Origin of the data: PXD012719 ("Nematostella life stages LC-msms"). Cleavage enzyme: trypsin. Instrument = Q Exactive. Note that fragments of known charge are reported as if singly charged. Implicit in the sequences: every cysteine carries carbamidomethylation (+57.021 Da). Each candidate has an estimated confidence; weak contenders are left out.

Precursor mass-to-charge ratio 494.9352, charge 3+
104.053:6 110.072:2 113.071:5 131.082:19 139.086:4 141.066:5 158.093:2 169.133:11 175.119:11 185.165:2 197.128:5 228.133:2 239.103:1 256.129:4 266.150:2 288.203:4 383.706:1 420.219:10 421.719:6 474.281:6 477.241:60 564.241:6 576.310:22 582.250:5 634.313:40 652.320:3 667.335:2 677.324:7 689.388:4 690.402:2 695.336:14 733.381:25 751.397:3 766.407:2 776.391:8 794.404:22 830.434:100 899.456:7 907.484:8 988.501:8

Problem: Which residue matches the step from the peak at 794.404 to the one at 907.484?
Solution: Measured gap 113.080 versus residue mass 113.084: a match to leucine or isoleucine (L/I).

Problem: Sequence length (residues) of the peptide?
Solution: 14 residues.

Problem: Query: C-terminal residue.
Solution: Arginine [R].

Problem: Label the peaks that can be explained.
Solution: y1 +R = 175.119, y4 +GST = 420.219, y5 +G = 477.241, y6 +V = 576.310, y7 +L = 689.388, b5 = 582.250, b6 +I = 695.336, b7 +V = 794.404, b8 +L = 907.484, y1-NH3 = 158.093, b5-H2O = 564.241, b6-H2O = 677.324, b7-H2O = 776.391, a7 = 766.407, imm. H = 110.072

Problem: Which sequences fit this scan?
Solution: ESIHDIVLVGGSTR (firm, 99%)

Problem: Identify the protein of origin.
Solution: Uncharacterized protein (NEMVEDRAFT_v1g189485, A7SG65), residues 331 to 344.

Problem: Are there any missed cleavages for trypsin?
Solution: No missed cleavages.

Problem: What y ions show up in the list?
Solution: y1, y4, y5, y6 and y7.

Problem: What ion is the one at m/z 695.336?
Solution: You are looking at b6 at m/z 695.336, which corresponds to the first 6 residues (ESIHDI), charge 1+.